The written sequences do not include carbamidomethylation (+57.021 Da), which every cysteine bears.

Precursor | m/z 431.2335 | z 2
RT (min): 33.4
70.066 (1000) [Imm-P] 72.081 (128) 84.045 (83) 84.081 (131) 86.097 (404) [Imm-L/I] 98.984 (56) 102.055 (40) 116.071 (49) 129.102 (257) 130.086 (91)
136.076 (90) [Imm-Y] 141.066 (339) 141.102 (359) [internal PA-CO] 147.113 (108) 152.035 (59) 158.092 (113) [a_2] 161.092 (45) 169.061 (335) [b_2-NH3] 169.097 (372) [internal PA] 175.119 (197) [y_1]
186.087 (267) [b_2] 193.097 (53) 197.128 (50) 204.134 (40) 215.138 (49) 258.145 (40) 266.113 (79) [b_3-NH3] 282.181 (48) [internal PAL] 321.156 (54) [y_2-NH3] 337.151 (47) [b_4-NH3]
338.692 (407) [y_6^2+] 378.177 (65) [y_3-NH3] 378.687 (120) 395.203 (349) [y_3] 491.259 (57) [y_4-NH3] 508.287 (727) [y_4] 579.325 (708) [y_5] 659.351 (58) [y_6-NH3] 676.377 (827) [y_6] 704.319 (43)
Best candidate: ANPALGYR [0.99]
Molecular formula: C38H60N12O11 | Monoisotopic mass: 860.4505 Da | Precursor mass error: +2.3 ppm | Matched intensity: 79% | Bond coverage: 5 of 7 | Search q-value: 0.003 | From protein: ATP1B (MEDL_63627, A0A8S3V676) | Position in protein: 81-88 | Taxon: Mytilus edulis

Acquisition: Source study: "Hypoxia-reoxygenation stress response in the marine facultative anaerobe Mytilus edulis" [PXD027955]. Species of origin: Mytilus edulis. Experimental condition: material: digestive gland mitochondria; extract: phosphoprotein enrichment; treatment: hypoxia-reoxygenation (10 min anoxia, 15 min reoxygenation). The proteins had been digested by trypsin. Instrument used: Q Exactive.